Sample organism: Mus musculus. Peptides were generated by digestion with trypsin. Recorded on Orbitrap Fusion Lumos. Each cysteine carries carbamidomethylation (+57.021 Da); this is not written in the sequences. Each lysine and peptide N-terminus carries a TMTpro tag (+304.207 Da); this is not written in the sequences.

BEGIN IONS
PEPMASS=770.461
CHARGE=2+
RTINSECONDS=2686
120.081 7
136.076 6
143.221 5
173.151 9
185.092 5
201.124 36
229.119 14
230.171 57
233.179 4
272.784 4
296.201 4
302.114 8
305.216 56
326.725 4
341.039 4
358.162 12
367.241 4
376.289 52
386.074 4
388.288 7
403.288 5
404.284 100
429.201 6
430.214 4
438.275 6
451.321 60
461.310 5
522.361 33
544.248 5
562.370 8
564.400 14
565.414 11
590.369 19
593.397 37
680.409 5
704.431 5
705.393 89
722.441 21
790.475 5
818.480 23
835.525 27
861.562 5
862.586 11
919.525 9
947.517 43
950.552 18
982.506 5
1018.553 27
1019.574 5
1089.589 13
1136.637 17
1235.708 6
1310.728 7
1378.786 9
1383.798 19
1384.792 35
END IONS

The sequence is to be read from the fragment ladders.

With a charge of 2+, the precursor at m/z 770.461 amounts to 1538.907 Da as a neutral molecule.

y ions in order from the C-terminus, measured from water plus a proton (19.018):
y1 451.321: +432.303 = K(+304.21)
y2 522.361: +71.040 = A
y3 593.397: +71.036 = A
y4 722.441: +129.044 = E
y5 835.525: +113.084 = L/I
y6 950.552: +115.027 = D
y7 1136.637: +186.085 = W
Remaining mass between the last y ion and MH+: 403.28 = V with the terminal +304.21

b ions: N-terminus first, starting mass one proton (1.007):
b1 404.284: +403.277 = V with the terminal +304.21
b2 590.369: +186.085 = W
b3 705.393: +115.024 = D
b4 818.480: +113.087 = L/I
b5 947.517: +129.037 = E
b6 1018.553: +71.036 = A
b7 1089.589: +71.036 = A
From: last b ion; to: whole peptide (MH+ - H2O); difference: 432.32 = K(+304.21)

The peptide matched here is VWDLEAAK; its mass is calculated as 1538.895 Da. These steps cannot tell L from I.

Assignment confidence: 0.99
Ion assignments: 404.284: b1; 705.393: b3; 451.321: y1; 305.216: whole tag; 376.289: a1; 947.517: b5; 593.397: y3; 201.124: int DL-CO; 522.361: y2; 1018.553: b6; 835.525: y5; 818.480: b4; 722.441: y4; 590.369: b2; 950.552: y6; 1136.637: y7; 229.119: int DL; 1089.589: b7; 358.162: int DLE; 919.525: a5; 302.114: int WD; 562.370: a2; 429.201: int DLEA; 704.431: y4-H2O